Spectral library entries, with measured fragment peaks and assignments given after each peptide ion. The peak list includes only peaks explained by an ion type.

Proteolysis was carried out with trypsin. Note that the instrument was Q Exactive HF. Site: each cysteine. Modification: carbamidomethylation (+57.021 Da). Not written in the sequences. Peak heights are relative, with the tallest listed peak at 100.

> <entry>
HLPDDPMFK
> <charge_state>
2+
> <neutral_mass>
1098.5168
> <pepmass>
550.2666
#Mass  rel_int [%]  label
101.11  2  K immonium
104.05  3  M immonium
110.07  47  H immonium
120.08  15  F immonium
129.10  20  y1-18
130.09  6  y1-17
147.11  11  y1
201.11  4  internal PM-28
223.16  100  a2
229.10  10  internal PM
251.15  86  b2
276.17  5  y2-18
294.18  22  y2
328.11  12  internal PDD
338.16  2  b6^2+
344.13  2  internal DPM
376.17  9  internal PMF
425.17  4  internal PDDP
425.22  4  y3
441.20  3  internal LPDD
522.27  61  y4
556.21  10  internal PDDPM
578.26  13  b5
637.30  8  y5
703.27  8  internal PDDPMF
752.33  3  y6
806.35  4  b7
831.37  2  y7-18
849.38  50  y7
962.47  4  y8
Reliability: confident, 99%